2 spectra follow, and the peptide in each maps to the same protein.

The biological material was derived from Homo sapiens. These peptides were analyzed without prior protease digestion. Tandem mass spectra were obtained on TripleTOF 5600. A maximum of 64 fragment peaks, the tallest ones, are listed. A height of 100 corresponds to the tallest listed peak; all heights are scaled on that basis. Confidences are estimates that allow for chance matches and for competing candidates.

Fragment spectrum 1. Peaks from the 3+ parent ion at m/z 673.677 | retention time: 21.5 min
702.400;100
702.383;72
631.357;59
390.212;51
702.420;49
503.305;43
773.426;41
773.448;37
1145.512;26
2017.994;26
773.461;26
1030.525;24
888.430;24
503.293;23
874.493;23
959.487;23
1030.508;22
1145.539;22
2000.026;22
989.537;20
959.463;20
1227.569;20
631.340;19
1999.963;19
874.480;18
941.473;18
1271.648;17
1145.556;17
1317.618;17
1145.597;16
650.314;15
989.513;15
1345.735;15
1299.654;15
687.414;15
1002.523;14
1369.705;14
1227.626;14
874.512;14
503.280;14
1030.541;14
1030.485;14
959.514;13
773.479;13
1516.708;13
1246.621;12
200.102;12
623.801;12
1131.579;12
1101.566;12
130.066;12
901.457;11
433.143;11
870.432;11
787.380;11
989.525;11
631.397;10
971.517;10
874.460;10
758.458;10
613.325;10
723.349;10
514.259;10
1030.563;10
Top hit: EDLRSWTAADTAAQISKR
How sure: 90%
Annotation: y5+ = 631.397, y6+ = 702.420, y7+ = 773.461, y8+ = 874.512, y9+ = 989.537, y11+ = 1131.579, b4+ = 514.259, b6+ = 787.380, b7+ = 888.430, b8+ = 959.463, b9+ = 1030.485, b10+ = 1145.512, b11++ = 623.801, b12+ = 1317.618, b14+ = 1516.708, y9-H2O+ = 971.517, b7-H2O+ = 870.432, b8-H2O+ = 941.473, b12-H2O++ = 650.314

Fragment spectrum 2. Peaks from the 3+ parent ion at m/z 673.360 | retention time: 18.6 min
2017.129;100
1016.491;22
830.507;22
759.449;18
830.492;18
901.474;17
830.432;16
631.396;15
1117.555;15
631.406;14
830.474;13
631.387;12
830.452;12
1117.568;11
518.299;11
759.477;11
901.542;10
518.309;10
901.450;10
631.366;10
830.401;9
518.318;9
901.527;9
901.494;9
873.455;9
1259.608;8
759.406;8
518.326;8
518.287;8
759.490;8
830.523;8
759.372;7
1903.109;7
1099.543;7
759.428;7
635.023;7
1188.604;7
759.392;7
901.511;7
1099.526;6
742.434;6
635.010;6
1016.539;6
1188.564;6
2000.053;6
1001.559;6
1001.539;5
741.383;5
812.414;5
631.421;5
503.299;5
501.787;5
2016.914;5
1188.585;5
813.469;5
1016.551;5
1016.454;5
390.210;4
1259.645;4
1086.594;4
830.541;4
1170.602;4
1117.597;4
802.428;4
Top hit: DLRSWTAADTAAQISKRK
How sure: 90%
Annotation: y4+ = 518.326, y5+ = 631.421, y6+ = 759.490, y7+ = 830.523, y8+ = 901.542, y9++ = 501.787, y10+ = 1117.597, y17+ = 1903.109, y17+++ = 635.023, b6+ = 759.372, b7+ = 830.401, b8+ = 901.450, b9+ = 1016.491, b10+ = 1117.555, b11+ = 1188.564, b12+ = 1259.608, y6-NH3+ = 742.434, y7-NH3+ = 813.469, b6-H2O+ = 741.383, b7-H2O+ = 812.414, b10-H2O+ = 1099.526, a7+ = 802.428, a8+ = 873.455

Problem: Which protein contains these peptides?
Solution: HLA class I histocompatibility antigen, alpha chain G (HLA-G, P17693).

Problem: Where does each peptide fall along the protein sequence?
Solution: EDLRSWTAADTAAQISKR (152-169), DLRSWTAADTAAQISKRK (153-170).

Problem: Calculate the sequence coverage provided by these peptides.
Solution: 19 of 338 residues; coverage 6%.